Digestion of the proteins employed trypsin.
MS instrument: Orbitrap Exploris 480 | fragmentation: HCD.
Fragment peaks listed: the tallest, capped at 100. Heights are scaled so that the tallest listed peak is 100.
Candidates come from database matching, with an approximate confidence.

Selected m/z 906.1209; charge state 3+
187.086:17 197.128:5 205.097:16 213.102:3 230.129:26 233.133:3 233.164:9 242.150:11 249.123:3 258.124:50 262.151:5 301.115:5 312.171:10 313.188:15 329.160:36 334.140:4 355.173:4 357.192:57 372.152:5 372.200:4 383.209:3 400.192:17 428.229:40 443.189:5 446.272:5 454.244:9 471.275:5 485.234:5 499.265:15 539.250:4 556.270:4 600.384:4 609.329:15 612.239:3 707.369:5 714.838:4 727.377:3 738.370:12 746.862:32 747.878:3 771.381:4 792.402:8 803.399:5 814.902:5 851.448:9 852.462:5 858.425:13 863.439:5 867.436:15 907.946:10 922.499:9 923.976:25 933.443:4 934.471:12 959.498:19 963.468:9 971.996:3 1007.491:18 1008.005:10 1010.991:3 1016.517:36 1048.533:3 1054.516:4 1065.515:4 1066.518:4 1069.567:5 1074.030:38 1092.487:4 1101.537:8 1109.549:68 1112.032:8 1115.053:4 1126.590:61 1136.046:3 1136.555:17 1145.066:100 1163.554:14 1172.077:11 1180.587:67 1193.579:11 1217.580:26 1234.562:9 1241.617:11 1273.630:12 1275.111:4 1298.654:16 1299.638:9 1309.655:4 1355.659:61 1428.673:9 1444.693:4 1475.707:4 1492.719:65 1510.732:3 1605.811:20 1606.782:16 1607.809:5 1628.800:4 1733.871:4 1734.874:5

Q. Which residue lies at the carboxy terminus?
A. R, arginine.

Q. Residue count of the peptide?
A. A total of 26 residues.

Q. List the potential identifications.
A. VAWAAADNALQIHGGN[Deamidated]GFALEYAISR
Confidence: 99%

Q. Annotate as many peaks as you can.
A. 205.10 internal-GF, 230.13 internal-AW-CO, 242.15 internal-LQ, 258.12 internal-AW, 262.15 y2, 301.12 internal-ADN, 313.19 internal-ALQ, 329.16 internal-AWA, 357.19 b3, 372.15 internal-AADN, 428.23 b4, 446.27 y4, 471.28 a5, 499.27 b5, 746.86 y14^2+, 803.40 y15^2+, 858.43 y16-H2O^2+, 867.44 y16^2+, 922.50 y8, 923.98 y17^2+, 933.44 b19^2+, 959.50 y18^2+, 1008.01 y19-NH3^2+, 1016.52 y19^2+, 1054.52 b21^2+, 1065.52 y20-NH3^2+, 1069.57 y9, 1074.03 y20^2+, 1109.55 y21^2+, 1126.59 y10, 1136.05 b22^2+, 1136.56 y22-NH3^2+, 1145.07 y22^2+, 1172.08 y23-NH3^2+, 1180.59 y23^2+, 1241.62 y11, 1273.63 y24^2+, 1355.66 y13, 1492.72 y14, 1605.81 y15, 1733.87 y16, 1734.87 y16 isotope

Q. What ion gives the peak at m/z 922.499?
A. m/z: 922.499 | Ion: y8 | Description: the last 8 residues (ALEYAISR), charge 1+

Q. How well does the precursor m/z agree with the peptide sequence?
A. By calculation the m/z is 906.1208, which means an error of +0.1 ppm.

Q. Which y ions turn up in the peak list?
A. y2, y4, y8, y9, y10, y11, y13, y14, y15, y16, y17, y18, y19, y20, y21, y22, y23 and y24.